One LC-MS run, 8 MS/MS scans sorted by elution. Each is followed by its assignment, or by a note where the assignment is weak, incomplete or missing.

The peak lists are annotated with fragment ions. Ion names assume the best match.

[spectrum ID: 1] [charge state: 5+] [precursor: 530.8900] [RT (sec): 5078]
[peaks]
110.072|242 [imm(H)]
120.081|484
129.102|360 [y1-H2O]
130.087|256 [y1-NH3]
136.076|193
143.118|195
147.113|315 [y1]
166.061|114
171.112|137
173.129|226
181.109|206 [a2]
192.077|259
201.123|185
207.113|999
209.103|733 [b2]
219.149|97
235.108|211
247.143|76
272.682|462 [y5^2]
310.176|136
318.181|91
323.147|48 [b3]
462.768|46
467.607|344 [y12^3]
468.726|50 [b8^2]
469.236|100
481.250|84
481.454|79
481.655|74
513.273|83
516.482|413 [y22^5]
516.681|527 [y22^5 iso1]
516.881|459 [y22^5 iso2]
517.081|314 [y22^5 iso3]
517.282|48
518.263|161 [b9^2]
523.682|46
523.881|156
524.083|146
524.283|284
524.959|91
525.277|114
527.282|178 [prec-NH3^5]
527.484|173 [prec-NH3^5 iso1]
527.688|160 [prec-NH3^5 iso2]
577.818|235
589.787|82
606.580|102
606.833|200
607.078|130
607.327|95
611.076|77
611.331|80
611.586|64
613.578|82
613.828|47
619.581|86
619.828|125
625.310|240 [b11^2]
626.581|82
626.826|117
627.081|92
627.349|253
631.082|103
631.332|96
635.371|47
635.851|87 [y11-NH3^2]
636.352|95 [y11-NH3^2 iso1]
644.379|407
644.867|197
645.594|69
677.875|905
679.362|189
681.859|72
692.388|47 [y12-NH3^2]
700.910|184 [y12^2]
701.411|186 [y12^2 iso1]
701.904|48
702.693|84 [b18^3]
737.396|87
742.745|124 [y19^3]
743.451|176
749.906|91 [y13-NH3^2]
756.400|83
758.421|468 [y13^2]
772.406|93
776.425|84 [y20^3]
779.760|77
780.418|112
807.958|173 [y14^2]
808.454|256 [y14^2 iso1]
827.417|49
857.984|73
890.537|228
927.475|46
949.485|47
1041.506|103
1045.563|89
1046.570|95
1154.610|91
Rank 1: AHNTQRPMVVDICIREIEARGLK as its M+1 isotope
Reliability: 90%
Close rivals: none
Chemical formula: C112H193N37O33S2
Monoisotopic mass: 2648.4003 Da
Matched intensity: 42%
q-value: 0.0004

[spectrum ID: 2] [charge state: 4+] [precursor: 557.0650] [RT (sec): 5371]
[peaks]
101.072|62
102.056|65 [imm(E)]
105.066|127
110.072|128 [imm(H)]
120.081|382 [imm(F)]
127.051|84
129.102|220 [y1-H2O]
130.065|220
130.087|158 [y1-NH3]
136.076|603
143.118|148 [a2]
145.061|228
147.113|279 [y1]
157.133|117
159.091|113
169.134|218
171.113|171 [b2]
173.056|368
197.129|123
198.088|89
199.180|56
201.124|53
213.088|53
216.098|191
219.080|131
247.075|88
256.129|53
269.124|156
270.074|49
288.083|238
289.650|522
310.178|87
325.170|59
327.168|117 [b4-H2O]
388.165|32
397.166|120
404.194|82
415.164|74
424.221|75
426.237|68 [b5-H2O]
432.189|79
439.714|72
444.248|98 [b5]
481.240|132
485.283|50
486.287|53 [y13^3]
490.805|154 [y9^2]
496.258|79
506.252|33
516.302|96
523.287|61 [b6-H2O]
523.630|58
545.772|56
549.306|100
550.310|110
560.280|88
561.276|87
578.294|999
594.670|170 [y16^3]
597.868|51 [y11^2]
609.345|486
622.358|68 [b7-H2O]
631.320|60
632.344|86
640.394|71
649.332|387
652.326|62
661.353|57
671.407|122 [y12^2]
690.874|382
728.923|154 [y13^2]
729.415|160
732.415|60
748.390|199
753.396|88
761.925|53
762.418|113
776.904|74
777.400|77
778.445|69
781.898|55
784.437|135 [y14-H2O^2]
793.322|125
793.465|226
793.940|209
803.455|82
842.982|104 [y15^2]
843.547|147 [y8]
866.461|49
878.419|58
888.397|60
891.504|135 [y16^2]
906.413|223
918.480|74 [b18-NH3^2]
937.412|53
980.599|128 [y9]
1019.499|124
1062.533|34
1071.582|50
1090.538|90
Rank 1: VASSVPVEN[Deamidated]FTIHGGLSRILK
Reliability: 90%
Close rivals: none
Chemical formula: C100H165N27O30
Monoisotopic mass: 2224.2216 Da
Precursor error: +4.2 ppm
Matched intensity: 25%
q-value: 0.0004

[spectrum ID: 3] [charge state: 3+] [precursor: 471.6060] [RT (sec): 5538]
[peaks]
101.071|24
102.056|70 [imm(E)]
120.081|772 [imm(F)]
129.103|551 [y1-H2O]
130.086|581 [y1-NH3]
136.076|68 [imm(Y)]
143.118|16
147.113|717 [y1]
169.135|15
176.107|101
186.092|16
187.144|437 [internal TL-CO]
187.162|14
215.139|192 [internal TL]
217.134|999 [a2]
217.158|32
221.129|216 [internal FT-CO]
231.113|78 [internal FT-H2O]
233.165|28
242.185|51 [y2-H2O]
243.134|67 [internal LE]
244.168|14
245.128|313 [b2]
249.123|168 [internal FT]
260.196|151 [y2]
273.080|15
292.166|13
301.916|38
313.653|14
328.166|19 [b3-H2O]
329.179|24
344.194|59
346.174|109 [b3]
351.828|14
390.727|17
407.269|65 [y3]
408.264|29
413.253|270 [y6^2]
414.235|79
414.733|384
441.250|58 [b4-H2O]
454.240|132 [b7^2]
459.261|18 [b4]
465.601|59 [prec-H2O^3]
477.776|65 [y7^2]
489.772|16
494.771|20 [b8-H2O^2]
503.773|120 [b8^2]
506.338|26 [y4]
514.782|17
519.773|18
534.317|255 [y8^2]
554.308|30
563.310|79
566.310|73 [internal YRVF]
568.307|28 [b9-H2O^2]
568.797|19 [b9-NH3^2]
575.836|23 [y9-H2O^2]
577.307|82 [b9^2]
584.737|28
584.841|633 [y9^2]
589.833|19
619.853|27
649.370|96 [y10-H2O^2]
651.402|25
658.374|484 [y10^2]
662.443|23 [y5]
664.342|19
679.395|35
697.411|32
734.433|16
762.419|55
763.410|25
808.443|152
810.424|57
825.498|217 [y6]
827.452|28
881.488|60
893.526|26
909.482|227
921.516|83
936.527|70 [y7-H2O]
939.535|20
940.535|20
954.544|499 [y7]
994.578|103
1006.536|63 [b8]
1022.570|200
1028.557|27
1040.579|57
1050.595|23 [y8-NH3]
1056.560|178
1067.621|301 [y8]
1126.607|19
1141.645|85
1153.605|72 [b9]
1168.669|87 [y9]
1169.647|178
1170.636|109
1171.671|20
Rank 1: PFTLEYRVFLK
Reliability: 99%
Close rivals: none
Chemical formula: C70H105N15O16
Monoisotopic mass: 1411.7864 Da
Precursor error: +6.9 ppm
Matched intensity: 76%
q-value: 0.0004

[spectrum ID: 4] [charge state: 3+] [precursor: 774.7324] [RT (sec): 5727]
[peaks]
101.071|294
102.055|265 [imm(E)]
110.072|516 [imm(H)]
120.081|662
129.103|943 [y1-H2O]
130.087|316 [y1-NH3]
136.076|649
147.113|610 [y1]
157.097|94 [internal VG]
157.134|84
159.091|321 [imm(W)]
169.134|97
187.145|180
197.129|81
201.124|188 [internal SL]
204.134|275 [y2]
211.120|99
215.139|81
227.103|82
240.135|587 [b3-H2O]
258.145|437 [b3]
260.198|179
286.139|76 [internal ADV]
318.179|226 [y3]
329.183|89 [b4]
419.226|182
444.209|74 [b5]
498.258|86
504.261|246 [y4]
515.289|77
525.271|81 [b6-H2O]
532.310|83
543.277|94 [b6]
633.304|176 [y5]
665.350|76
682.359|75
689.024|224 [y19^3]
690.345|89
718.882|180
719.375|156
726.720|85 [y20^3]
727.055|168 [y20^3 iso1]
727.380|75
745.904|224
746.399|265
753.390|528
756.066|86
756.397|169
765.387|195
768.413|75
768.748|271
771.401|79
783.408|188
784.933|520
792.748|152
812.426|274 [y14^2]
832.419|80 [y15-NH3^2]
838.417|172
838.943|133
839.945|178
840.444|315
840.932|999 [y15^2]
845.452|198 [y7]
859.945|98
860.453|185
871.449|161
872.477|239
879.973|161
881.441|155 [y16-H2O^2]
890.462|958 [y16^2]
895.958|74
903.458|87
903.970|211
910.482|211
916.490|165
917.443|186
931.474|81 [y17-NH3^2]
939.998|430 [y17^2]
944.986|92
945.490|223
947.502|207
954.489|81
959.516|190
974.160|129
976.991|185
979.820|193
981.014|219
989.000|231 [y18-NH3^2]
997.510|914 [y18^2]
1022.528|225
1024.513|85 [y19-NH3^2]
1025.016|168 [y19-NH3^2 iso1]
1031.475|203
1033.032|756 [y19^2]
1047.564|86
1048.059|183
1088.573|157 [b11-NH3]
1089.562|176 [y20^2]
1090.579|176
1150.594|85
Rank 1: GSLADVVGHLRAGDEVLEWNGK
Reliability: 99%
Close rivals: none
Chemical formula: C101H160N30O33
Monoisotopic mass: 2321.1764 Da
Precursor error: -0.4 ppm
Matched intensity: 51%
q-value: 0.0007

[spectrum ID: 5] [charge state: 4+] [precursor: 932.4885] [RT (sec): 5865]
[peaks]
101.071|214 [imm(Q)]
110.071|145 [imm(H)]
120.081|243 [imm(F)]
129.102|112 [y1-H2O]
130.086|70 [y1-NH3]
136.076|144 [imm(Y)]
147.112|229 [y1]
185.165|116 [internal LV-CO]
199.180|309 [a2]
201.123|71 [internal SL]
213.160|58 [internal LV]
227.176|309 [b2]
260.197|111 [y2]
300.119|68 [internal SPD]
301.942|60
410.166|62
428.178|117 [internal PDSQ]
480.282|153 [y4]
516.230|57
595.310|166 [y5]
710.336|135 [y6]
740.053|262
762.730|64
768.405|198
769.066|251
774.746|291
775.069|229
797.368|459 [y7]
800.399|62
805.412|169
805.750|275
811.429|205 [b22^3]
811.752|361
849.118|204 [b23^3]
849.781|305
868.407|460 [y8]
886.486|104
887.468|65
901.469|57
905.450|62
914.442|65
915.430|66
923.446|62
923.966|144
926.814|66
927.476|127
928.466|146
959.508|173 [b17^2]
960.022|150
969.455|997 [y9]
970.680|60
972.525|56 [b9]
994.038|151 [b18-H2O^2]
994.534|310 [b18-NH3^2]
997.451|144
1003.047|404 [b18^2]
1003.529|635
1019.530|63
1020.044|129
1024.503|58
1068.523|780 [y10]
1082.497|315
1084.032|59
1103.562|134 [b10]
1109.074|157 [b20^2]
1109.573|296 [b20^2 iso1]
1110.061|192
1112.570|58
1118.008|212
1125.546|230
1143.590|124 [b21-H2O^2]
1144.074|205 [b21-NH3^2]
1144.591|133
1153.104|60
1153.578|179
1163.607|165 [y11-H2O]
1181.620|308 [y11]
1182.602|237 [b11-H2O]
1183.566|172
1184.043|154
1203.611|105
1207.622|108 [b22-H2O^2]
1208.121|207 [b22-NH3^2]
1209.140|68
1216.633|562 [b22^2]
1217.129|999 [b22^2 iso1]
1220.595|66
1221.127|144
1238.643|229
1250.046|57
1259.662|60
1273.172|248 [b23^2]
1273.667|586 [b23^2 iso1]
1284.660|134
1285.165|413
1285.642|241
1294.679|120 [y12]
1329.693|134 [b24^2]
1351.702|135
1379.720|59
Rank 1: LLHTLEGHAMPIRSLTFSPDSQLLVTASDDGYIK as its M+1 isotope
Reliability: 80%
Close rivals: none

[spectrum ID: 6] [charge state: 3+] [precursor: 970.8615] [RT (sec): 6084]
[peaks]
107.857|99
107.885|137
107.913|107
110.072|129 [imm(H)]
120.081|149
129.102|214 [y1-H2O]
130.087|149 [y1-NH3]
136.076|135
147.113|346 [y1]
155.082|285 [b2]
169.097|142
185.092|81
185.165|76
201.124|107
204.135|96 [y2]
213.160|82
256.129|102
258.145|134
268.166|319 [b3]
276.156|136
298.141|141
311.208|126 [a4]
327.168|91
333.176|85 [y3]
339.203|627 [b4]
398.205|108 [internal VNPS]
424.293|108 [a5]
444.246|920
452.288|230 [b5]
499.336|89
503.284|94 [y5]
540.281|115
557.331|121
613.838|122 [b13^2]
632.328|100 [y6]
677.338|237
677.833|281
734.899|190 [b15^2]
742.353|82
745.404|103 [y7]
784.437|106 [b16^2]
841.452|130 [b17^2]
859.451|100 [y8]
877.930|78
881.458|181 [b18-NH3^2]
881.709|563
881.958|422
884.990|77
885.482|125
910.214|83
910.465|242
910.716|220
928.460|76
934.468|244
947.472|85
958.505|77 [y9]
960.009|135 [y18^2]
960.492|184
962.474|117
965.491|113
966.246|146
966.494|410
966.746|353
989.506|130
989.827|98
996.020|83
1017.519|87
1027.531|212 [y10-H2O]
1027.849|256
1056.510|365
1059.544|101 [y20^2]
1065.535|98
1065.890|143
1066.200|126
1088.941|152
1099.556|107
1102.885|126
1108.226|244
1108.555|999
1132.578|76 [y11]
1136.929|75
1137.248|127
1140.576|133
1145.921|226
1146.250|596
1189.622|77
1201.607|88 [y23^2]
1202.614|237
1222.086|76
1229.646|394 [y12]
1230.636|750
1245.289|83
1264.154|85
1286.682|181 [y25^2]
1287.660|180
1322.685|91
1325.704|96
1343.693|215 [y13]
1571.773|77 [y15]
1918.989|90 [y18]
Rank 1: PGLAIGGNIQAPHLEVNPSSVNIEGLEGK
Reliability: 90%
Close rivals: none
Chemical formula: C127H208N36O42
Monoisotopic mass: 2909.5247 Da
Precursor error: +13.0 ppm
Matched intensity: 30%
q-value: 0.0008

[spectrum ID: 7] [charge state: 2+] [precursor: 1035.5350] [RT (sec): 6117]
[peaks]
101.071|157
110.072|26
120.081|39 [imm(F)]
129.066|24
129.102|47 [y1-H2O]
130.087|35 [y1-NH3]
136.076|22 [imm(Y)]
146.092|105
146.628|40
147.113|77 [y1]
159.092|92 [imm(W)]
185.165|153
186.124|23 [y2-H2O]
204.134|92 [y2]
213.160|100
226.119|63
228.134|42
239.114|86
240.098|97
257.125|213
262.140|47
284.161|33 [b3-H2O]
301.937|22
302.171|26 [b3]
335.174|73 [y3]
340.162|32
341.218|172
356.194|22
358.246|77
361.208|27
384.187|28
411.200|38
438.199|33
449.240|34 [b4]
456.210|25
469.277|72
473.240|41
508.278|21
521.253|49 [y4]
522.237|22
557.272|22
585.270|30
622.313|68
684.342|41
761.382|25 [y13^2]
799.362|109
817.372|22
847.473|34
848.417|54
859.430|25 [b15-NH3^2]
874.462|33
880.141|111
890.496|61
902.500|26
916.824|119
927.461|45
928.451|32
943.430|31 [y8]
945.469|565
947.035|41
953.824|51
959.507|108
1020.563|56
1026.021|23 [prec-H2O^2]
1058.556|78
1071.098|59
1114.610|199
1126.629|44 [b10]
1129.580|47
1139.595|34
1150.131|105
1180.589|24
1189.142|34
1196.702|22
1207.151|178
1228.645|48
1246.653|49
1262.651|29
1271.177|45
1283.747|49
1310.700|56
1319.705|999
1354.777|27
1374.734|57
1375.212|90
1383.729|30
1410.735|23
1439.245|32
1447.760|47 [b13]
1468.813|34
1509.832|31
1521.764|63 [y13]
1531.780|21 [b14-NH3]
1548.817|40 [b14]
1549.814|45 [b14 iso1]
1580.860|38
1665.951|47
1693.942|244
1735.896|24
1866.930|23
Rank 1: STLFVPRLPDSYATWMGK as its M+1 isotope
Reliability: 90%
Close rivals: none
Chemical formula: C96H145N23O26S
Monoisotopic mass: 2068.0452 Da
Matched intensity: 14%
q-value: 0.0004

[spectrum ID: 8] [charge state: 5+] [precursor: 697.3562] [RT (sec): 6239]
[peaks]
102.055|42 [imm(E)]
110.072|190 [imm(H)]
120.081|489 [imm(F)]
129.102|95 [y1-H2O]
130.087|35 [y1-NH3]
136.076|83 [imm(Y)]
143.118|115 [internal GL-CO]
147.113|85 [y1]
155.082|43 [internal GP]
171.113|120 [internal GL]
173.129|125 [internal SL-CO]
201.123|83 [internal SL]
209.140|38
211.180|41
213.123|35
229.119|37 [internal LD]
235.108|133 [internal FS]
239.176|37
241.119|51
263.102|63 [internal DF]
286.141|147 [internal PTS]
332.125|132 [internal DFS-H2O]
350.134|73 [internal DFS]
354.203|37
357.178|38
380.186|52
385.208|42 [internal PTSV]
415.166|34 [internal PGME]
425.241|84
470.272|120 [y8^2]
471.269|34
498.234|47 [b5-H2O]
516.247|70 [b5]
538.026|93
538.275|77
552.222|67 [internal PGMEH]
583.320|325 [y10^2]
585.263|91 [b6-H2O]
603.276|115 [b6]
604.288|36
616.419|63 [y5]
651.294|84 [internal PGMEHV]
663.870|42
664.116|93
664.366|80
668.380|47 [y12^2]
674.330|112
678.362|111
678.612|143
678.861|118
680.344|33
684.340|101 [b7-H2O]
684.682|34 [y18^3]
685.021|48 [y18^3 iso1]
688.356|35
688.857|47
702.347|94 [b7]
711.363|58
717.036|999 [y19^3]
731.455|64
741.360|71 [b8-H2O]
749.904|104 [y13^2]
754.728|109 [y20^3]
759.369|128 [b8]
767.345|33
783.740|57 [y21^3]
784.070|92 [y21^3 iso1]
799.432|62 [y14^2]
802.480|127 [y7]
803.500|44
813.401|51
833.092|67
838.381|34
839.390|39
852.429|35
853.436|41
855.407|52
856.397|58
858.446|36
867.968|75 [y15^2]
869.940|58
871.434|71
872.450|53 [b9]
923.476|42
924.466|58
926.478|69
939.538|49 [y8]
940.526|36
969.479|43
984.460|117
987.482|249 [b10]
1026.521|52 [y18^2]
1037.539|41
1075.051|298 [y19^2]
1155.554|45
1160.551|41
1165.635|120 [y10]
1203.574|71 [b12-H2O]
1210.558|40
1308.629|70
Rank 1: PYGPTSVGLDFSLPGMEHVYGIPEHADSLRLK
Reliability: 99%
Close rivals: none
Chemical formula: C158H240N40O47S
Monoisotopic mass: 3481.7340 Da
Precursor error: +3.0 ppm
Matched intensity: 69%
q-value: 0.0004

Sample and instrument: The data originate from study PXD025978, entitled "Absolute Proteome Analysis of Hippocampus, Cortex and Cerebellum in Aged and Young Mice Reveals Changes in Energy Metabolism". Sample: Mus musculus. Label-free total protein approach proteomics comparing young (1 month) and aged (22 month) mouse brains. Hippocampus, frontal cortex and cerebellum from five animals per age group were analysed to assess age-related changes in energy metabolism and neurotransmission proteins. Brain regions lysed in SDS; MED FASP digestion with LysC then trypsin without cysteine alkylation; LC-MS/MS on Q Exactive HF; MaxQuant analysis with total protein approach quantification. Protease used: trypsin. Spectra were recorded on Q Exactive HF using HCD fragmentation.